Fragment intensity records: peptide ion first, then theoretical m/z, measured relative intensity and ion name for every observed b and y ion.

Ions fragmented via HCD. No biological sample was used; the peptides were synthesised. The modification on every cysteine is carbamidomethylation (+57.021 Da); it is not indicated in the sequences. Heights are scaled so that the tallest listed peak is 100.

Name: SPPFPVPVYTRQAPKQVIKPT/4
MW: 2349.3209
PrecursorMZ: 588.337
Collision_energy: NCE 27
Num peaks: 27
120.066 8 y1
185.092 72 b2
217.118 22 y2
282.145 12 b3
343.216 2 y6++
345.213 8 y3
429.213 11 b4
455.790 1 y8++
458.297 3 y4
526.266 2 b5
557.366 4 y5
576.005 49 y15+++
609.028 3 y16+++
625.334 4 b6
641.379 94 y17+++
685.424 3 y6
690.402 31 y18+++
722.753 96 y19+++
755.104 2 y20+++
765.444 5 y13++
814.978 2 y14++
833.459 3 b15++
863.504 82 y15++
910.572 2 y8
913.038 5 y16++
961.565 100 y17++
1035.099 3 y18++

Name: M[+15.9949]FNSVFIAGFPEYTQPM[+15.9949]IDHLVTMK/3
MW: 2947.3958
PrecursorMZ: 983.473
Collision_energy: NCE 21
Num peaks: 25
295.111 3 b2
409.154 2 b3
496.186 1 b4
595.254 3 b5
600.809 1 y10++
715.363 1 y12++
742.323 2 b6
796.894 1 y13++
855.407 1 b7
909.942 7 y15++
926.444 2 b8
983.466 100 b9
1011.987 10 y17++
1047.505 10 y18++
1104.047 6 y19++
1130.534 1 b10
1177.582 14 y20++
1200.612 2 y10
1227.116 2 y21++
1227.587 3 b11
1270.632 2 y22++
1327.653 2 y23++
1328.670 2 y11
1336.132 1 b23++
1818.876 1 y15

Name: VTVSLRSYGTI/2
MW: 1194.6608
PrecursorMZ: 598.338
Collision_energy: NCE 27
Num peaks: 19
132.102 16 y1
201.123 49 b2
233.150 20 y2
290.171 6 y3
387.224 3 b4
498.280 13 y9++
532.790 7 b10++
540.266 3 y5
548.803 5 y10++
656.409 7 b6
696.367 17 y6
743.441 5 b7
809.452 18 y7
896.484 93 y8
906.504 22 b8
963.526 22 b9
995.552 100 y9
1064.573 20 b10
1096.600 25 y10

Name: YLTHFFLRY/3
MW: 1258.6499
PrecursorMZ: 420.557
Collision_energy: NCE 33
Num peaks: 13
182.081 3 y1
277.155 1 b2
338.182 7 y2
441.735 53 y6++
451.266 16 y3
492.259 16 y7++
515.261 1 b4
539.795 1 b8++
548.801 7 y8++
598.335 46 y4
745.403 100 y5
882.462 16 y6
983.510 4 y7

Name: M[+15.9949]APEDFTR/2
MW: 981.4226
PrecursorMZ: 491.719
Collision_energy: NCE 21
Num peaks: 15
175.119 2 y1
219.080 51 b2
276.167 1 y2
316.133 1 b3
382.682 45 y6++
418.201 1 y7++
423.235 4 y3
445.175 1 b4
538.262 3 y4
560.202 1 b5
667.305 3 y5
707.271 1 b6
764.357 100 y6
808.318 1 b7
835.394 4 y7

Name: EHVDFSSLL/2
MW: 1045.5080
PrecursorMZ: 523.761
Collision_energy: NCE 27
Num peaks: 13
132.102 86 y1
245.186 34 y2
267.109 7 b2
314.640 1 b5++
332.218 3 y3
366.177 12 b3
401.672 3 b7++
458.214 1 b8++
481.204 9 b4
628.273 28 b5
715.305 19 b6
802.337 100 b7
915.421 67 b8

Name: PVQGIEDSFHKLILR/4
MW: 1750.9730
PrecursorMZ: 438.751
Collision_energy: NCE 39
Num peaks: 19
175.119 49 y1
197.128 25 b2
288.203 25 y2
321.737 3 y5++
325.187 43 b3
338.547 3 y8+++
382.208 90 b4
390.266 67 y6++
401.287 37 y3
463.800 14 y7++
495.293 8 b5
507.316 21 y8++
514.371 91 y4
564.830 22 y9++
629.351 12 y10++
642.466 100 y5
779.525 38 y6
926.593 4 y7
1013.625 2 y8

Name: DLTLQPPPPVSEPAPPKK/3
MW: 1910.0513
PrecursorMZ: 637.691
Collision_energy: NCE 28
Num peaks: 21
147.113 3 y1
229.118 7 b2
319.205 2 y6++
330.166 16 b3
372.261 1 y3
427.243 1 y8++
443.250 4 b4
469.313 5 y4
525.303 1 y10++
571.309 3 b5
573.830 17 y11++
622.356 23 y12++
670.882 100 y13++
734.912 2 y14++
791.454 1 y15++
841.977 2 y16++
853.478 3 y8
1049.599 3 y10
1146.652 4 y11
1243.704 3 y12
1340.757 1 y13

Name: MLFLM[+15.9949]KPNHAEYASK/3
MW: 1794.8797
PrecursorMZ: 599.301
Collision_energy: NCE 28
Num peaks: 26
147.113 6 y1
234.145 7 y2
245.132 30 b2
305.182 3 y3
392.200 8 b3
403.196 3 y7++
468.245 5 y4
505.284 1 b4
508.743 6 y9++
564.788 2 b9++
572.791 11 y10++
597.288 4 y5
600.307 1 b10++
646.309 21 y11++
652.320 1 b5
664.828 1 b11++
668.325 7 y6
702.851 31 y12++
746.360 1 b12++
776.385 100 y13++
781.878 1 b13++
805.384 2 y7
832.927 19 y14++
919.427 1 y8
1016.480 20 y9
1144.575 3 y10

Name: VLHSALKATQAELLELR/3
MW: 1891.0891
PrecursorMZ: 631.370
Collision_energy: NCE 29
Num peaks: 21
175.119 34 y1
213.160 27 b2
288.203 46 y2
350.219 45 b3
417.246 14 y3
437.251 8 b4
508.288 12 b5
530.330 25 y4
621.372 12 b6
625.349 49 b12++
636.370 12 y11++
643.414 35 y5
692.912 17 y12++
728.430 24 y13++
771.946 85 y14++
772.456 100 y6
840.476 60 y15++
843.493 57 y7
971.552 22 y8
1072.600 22 y9
1143.637 26 y10

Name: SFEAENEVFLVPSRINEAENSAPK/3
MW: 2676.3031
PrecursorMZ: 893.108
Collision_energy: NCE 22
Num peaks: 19
147.113 4 y1
235.108 25 b2
244.166 5 y2
364.150 15 b3
435.187 13 b4
706.860 100 y13++
716.357 5 y7
756.394 27 y14++
807.316 7 b7
812.936 18 y15++
886.471 42 y16++
906.384 6 b8
936.005 24 y17++
1000.526 10 y18++
1057.547 18 y19++
1122.069 14 y20++
1157.587 19 y21++
1222.109 7 y22++
1265.605 9 b11

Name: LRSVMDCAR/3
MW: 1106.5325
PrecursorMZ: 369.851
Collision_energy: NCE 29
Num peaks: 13
175.119 72 y1
203.597 2 y3++
246.156 27 y2
261.110 1 y4++
270.192 13 b2
357.224 37 b3
406.187 70 y3
456.293 97 b4
497.731 4 y8++
521.214 100 y4
587.333 13 b5
652.254 20 y5
702.360 9 b6